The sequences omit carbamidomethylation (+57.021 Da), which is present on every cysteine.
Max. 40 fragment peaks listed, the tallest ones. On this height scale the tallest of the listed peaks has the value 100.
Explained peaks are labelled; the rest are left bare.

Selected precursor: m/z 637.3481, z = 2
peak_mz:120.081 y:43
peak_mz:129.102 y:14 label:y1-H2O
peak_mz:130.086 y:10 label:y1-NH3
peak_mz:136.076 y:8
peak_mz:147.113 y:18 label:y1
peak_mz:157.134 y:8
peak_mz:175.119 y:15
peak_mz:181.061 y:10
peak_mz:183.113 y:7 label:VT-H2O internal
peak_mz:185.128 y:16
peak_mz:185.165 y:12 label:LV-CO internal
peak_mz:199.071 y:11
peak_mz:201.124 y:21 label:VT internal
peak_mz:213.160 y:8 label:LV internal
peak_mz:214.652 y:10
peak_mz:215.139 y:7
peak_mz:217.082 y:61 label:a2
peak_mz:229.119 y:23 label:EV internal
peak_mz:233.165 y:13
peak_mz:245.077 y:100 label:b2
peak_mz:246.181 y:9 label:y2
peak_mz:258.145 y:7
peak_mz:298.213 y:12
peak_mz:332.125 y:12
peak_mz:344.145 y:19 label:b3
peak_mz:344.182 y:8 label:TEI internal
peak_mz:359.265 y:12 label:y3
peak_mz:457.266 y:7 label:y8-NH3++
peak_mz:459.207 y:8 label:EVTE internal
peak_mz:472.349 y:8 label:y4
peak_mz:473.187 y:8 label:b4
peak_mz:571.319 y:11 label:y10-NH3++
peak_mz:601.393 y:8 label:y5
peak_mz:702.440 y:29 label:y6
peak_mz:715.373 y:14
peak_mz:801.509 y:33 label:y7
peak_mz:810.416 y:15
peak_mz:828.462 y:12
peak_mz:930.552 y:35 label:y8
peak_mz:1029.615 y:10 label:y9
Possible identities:
1) DEVEVTEILVK (confident)
Modified residues: none | Calculated monoisotopic mass: 1272.6813 Da | Termini: one end was not made by the enzyme

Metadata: The digesting enzyme was trypsin. What were the spectra measured on? Q Exactive HF.